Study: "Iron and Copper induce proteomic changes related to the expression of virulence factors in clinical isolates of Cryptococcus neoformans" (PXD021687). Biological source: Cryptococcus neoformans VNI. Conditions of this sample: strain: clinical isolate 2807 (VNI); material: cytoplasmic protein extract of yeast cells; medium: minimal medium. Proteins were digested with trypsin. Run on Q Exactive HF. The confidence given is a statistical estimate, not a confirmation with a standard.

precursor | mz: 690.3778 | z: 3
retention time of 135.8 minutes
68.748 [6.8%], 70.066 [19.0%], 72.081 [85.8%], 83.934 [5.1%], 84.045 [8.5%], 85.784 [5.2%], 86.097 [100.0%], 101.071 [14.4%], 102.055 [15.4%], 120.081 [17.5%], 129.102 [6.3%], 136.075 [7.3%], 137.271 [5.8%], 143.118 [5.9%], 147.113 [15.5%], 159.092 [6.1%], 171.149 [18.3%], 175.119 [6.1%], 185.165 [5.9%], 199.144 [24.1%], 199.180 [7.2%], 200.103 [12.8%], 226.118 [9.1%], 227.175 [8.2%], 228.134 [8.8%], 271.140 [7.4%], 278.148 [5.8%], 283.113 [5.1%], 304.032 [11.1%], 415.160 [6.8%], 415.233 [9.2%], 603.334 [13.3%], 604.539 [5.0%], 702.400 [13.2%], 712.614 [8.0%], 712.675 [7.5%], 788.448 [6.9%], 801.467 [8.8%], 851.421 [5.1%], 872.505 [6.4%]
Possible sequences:
  VVINDVSAEAAQAVVDEIVK (0.90)
PTMs: none
Formula: C90H153N23O32
Calculated monoisotopic mass: 2068.1052 Da
Error: +3.1 ppm
Cleavages seen: 6 of 19
Species: Cryptococcus neoformans
Measured neutral mass: 2068.112 Da
Stretches of unproven order: I3-Q12, D16-V19
Peak labels: 72.081: immonium V, 84.045: immonium E-18, 86.097: immonium L/I, 101.071: immonium Q, 102.055: immonium E, 129.102: y1-18, 147.113: y1, 171.149: a2, 199.144: b2, 200.103: int. AQ, 228.134: int. IN, 271.140: int. AAQ, 603.334: y5, 702.400: y6, 801.467: y7, 872.505: y8